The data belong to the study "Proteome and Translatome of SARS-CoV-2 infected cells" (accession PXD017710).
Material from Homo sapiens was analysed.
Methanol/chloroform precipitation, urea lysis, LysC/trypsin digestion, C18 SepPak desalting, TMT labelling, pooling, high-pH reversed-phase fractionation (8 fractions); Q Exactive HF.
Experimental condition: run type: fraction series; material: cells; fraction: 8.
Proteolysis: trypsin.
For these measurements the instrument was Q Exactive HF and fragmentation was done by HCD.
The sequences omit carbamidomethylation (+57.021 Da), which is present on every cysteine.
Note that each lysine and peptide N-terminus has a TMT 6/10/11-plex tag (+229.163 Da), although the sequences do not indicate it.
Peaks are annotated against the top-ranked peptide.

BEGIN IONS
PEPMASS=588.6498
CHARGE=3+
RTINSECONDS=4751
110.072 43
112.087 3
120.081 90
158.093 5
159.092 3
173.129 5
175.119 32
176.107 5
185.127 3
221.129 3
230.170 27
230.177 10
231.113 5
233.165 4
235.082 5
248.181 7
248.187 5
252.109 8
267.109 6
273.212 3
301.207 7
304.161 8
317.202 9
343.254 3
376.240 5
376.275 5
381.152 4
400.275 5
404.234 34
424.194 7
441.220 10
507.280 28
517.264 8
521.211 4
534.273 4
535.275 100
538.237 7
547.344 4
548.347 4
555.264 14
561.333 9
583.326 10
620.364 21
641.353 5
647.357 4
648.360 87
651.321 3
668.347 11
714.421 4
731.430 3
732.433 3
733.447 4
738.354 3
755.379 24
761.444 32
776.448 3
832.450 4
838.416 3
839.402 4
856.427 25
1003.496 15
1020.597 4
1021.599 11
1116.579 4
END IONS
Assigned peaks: y1 = 175.12, y2 = 304.16, y3 = 441.22, y4 = 555.26, y5 = 668.35, y6 = 755.38, y7 = 856.43, y8 = 1003.50, y9 = 1116.58, b1 = 317.20, b2 = 404.23, b3 = 535.28, b4 = 648.36, b5 = 761.44, y1-NH3 = 158.09, y3-NH3 = 424.19, y4-NH3 = 538.24, y5-NH3 = 651.32, y6-NH3 = 738.35, y7-H2O = 838.42, y7-NH3 = 839.40, b3-H2O = 517.26, a2 = 376.24, a3 = 507.28, a4 = 620.36, a5 = 733.45, int(NH) = 252.11, int(HE) = 267.11, int(NHE) = 381.15, imm H = 110.07, imm R-NH3 = 112.09, imm F = 120.08, whole tag = 230.17
Candidates, best first:
- SSMILFTSLNHER (99%)
Formula: C74[13C]4H127N20[15N]O23S; Error: +2.1 ppm; Explained intensity: 81%; Cleavages seen: 12 of 12; Source protein: Ataxin-10 (ATXN10, Q9UBB4); Organism: Homo sapiens; Measured neutral mass: 1762.928 Da; Specificity: one end was not made by the enzyme